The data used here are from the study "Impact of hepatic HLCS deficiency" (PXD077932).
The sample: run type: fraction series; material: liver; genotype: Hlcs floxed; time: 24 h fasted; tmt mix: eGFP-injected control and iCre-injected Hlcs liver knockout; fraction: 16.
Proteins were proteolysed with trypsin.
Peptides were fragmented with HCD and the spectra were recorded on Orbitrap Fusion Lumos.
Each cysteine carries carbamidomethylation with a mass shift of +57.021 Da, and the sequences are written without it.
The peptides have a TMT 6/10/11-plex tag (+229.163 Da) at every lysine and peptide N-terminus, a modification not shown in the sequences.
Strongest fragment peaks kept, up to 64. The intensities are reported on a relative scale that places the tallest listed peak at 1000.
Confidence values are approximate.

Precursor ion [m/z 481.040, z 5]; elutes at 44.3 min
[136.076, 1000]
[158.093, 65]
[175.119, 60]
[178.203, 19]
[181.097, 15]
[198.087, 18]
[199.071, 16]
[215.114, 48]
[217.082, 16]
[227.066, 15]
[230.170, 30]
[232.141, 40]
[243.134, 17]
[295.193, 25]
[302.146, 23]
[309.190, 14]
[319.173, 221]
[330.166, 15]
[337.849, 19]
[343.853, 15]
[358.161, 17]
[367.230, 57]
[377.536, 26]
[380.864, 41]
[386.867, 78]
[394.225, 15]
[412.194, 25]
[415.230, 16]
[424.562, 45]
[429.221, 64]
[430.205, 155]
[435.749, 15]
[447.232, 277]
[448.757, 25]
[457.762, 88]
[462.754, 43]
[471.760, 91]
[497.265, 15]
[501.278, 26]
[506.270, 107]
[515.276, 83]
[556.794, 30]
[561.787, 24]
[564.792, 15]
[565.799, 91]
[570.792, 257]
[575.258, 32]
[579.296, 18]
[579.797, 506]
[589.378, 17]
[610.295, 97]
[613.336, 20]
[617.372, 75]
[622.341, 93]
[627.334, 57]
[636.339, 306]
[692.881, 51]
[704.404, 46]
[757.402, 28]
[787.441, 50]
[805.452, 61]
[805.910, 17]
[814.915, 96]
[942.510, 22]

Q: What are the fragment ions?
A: imm(Y) (136.08) | y1-NH3 (158.09) | y1 (175.12) | int(SE-H2O) (199.07) | y2-NH3 (215.11) | int(SE) (217.08) | tag ion (230.17) | y2 (232.14) | int(EL) (243.13) | y3-NH3 (302.15) | b3++ (309.19) | y3 (319.17) | int(SEL) (330.17) | b7+++ (343.85) | int(LED) (358.16) | b1 (367.23) | b8+++ (386.87) | b5-H2O++ (394.23) | b9+++ (424.56) | y4-H2O (429.22) | y4-NH3 (430.21) | y4 (447.23) | b6-H2O++ (462.75) | b6++ (471.76) | b7-H2O++ (506.27) | b7++ (515.28) | b8-H2O++ (570.79) | b8++ (579.80) | a3 (589.38) | y5 (610.30) | b3 (617.37) | b9-H2O++ (627.33) | b9++ (636.34) | b10++ (692.88) | b4 (704.40) | b11++ (757.40) | b5-H2O (787.44) | b5 (805.45) | b12-H2O++ (805.91) | b12++ (814.92) | b6 (942.51)

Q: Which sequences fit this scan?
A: HLHSTHSELLEDYYQSGR
Conf.: almost certain, 99%

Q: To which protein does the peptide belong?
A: ATP-binding cassette sub-family D member 3 (Abcd3, P55096), residues 345 to 362.

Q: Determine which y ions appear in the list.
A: y1, y2, y3, y4 and y5.

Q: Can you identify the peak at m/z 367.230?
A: What appears at m/z 367.230 is b1, namely the first residue (H), charge 1+.